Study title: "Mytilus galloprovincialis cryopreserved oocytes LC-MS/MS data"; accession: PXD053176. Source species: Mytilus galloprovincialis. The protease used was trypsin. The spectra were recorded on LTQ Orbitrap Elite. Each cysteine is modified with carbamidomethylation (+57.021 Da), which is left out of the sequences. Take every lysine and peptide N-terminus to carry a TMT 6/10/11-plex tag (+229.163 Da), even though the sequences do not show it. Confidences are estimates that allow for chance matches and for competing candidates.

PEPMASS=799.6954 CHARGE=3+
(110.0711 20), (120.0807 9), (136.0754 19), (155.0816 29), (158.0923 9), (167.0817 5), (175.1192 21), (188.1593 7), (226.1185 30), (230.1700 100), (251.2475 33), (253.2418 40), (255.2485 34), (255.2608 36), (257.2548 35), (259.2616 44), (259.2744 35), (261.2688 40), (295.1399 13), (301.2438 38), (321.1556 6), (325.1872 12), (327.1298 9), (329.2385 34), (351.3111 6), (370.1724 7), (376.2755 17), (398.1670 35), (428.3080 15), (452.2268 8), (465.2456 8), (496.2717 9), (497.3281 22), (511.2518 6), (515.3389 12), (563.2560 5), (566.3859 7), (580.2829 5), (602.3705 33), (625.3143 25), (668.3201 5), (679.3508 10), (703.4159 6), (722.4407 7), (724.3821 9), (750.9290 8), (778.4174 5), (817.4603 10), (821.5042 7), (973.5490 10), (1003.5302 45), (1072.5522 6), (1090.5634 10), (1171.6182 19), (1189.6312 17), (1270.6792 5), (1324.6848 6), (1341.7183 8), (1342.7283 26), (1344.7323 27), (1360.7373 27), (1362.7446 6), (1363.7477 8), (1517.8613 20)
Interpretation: none found
Neutral mass: 2396.064 Da